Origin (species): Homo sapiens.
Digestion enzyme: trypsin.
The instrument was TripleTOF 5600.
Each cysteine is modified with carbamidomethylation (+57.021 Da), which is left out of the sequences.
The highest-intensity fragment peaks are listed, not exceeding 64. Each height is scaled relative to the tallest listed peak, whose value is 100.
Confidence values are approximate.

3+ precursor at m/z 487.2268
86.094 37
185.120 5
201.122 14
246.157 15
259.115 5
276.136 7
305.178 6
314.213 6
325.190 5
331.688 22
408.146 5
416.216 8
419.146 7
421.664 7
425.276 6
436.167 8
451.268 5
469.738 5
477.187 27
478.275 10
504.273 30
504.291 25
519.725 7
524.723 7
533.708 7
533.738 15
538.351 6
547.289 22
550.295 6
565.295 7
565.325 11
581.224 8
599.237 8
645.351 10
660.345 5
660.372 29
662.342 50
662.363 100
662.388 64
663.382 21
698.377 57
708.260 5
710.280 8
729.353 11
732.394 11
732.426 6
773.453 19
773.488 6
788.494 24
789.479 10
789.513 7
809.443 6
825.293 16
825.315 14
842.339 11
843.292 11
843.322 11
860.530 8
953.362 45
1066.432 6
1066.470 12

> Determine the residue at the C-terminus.
That is lysine (K).

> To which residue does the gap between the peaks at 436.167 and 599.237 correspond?
Gap of 163.070 observed, consistent with residue mass 163.063 for tyrosine (Y).

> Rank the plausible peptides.
1. QCFYEDIAQGTK, 98%

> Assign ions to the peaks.
- immonium L/I, 86.09
- y3, 305.18
- y4-NH3, 416.22
- b3-NH3, 419.15
- b3, 436.17
- y5, 504.27
- b4-H2O, 581.22
- b4, 599.24
- y7, 732.39
- b6-H2O, 825.29
- b6, 843.29

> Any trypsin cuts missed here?
None were missed.

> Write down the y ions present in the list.
y3, y5 and y7.